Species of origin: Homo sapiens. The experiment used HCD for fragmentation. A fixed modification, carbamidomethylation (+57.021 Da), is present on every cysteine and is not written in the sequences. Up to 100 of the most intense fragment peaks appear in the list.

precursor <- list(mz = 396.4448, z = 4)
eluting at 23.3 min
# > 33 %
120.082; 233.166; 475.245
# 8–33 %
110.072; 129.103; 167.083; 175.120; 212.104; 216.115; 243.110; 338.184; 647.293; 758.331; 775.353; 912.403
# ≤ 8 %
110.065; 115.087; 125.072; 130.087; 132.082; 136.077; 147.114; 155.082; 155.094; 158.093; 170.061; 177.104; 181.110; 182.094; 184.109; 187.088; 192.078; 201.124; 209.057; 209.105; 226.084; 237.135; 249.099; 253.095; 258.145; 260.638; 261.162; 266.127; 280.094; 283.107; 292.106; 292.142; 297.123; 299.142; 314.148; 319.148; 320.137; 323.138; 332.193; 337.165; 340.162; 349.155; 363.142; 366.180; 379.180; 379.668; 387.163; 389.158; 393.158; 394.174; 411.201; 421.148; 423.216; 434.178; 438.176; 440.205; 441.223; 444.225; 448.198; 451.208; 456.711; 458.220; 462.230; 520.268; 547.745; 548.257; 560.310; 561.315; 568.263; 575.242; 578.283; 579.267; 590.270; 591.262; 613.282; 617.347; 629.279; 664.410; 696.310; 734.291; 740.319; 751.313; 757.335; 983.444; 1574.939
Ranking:
1) FLPNQAHQGDHYR (prob. 0.99)
Modifications: none | Formula: C70H99N23O20 | Calculated mass: 1581.7437 Da | Matched intensity: 73% | Protein: Angiomotin (AMOT, Q4VCS5)
Peak assignments: 110.072 [imm H]; 120.082 [imm F]; 136.077 [imm Y]; 158.093 [y1-NH3]; 175.120 [y1]; 181.110 [int(AH-CO)]; 184.109 [int(PN-CO)]; 209.105 [int(AH)]; 212.104 [int(PN)]; 233.166 [a2]; 243.110 [int(NQ)]; 253.095 [int(DH)]; 261.162 [b2]; 266.127 [int(HQ)]; 314.148 [int(NQA)]; 337.165 [int(QAH)]; 338.184 [y2]; 340.162 [int(PNQ)]; 379.668 [y6-NH3²⁺]; 411.201 [int(PNQA)]; 438.176 [int(HQGD)]; 448.198 [y7-NH3²⁺]; 451.208 [int(NQAH)]; 456.711 [y7²⁺]; 458.220 [y3-NH3]; 475.245 [y3]; 547.745 [y9-NH3²⁺]; 548.257 [int(PNQAH)]; 590.270 [y4]; 613.282 [y10²⁺]; 629.279 [y5-H2O]; 647.293 [y5]; 696.310 [b12-NH3²⁺]; 758.331 [y6-NH3]; 775.353 [y6]; 983.444 [y8]